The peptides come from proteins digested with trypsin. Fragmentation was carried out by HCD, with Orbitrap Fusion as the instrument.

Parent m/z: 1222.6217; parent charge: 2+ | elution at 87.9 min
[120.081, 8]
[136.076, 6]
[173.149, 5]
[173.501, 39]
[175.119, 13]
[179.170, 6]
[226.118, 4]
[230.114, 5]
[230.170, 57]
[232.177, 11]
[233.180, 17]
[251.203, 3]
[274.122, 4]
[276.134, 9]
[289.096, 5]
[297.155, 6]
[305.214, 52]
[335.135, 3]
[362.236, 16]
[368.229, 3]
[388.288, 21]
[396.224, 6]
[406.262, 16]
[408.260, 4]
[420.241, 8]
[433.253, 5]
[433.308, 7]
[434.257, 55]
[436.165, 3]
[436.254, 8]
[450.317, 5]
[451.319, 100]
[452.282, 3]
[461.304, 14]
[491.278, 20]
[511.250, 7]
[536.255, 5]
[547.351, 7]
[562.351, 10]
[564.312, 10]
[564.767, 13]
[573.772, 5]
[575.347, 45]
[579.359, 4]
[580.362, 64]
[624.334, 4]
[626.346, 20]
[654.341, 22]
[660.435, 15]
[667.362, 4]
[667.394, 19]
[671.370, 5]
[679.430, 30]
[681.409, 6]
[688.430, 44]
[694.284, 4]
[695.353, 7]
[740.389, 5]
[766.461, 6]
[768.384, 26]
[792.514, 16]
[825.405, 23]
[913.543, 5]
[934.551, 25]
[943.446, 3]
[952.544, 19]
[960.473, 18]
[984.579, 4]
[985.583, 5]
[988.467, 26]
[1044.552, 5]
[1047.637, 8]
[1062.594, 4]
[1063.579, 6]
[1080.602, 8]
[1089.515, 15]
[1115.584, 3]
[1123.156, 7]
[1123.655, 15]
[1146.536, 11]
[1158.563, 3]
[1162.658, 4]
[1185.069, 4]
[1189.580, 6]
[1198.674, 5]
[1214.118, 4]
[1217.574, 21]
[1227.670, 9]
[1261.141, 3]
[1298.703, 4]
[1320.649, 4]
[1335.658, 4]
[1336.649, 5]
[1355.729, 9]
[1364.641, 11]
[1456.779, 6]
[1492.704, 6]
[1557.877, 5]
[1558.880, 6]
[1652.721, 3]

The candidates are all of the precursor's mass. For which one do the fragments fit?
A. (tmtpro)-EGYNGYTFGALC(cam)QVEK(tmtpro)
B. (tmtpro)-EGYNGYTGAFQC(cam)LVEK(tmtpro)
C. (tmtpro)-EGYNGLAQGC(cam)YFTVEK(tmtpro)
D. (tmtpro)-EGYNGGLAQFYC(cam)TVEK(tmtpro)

The answer is B, (tmtpro)-EGYNGYTGAFQC(cam)LVEK(tmtpro). b and y ions matched: 14 for A, 22 for B, 8 for C and 8 for D.

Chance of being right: 99%
Peak labels: y1 451.32, y2 580.36, b1 434.26, cleaved tag 305.21, y3 679.43, b4 768.38, b6 988.47, b5 825.41, b3 654.34, b9 1217.57, b2 491.28, a3 626.35, y5 952.54, a6 960.47, a1 406.26, y4 792.51, b7 1089.52, b8 1146.54, b10 1364.64, y2-H2O 562.35, y7 1227.67, internal FQ 276.13, y9 1355.73, Imm-F 120.08, y6 1080.60, y1-H2O 433.31, y10 1456.78, b11 1492.70, Imm-Y 136.08, y6-NH3 1063.58, a9 1189.58, internal TGA 230.11, a10 1336.65, a4 740.39, internal QC(cam) 289.10, precursor-NH3++ 1214.12, internal C(cam)L 274.12, y8 1298.70, y6-H2O 1062.59, internal FQC(cam) 436.17, internal GYN 335.14, b12 1652.72